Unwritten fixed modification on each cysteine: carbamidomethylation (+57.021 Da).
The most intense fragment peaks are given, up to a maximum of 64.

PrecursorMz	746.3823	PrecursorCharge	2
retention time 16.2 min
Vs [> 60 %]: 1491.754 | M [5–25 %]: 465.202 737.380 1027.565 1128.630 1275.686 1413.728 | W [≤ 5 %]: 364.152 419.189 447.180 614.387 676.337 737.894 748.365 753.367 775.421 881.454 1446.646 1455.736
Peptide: ESFTPGVCEPIKK
Estimated confidence: fairly high, 90%
Mods: only the fixed ones | Molecular formula: C66H106N16O21S | Calculated monoisotopic mass: 1490.7439 Da | Mass error: +4.1 ppm | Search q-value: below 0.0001
Labelled peaks: b3 364.152; b4 465.202; y5 614.387; prec-H2O^2 737.380; y9 1027.565; y10 1128.630; y11 1275.686; prec 1491.754

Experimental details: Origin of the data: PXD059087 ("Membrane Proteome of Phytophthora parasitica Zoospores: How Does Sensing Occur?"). Organism: Phytophthora nicotianae. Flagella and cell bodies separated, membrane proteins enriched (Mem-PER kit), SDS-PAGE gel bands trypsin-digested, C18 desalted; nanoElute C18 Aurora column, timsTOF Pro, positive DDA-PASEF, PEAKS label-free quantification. Recorded for this sample: material: zoospore flagella membrane fraction; time: zoospore stage; medium: V8 liquid medium, then 2% water agar for 7 days, zoospores released in water; extract: membrane-enriched (Mem-PER), SDS-PAGE gel band in-gel tryptic digest. The peptides come from proteins digested with trypsin. Acquired on timsTOF Pro.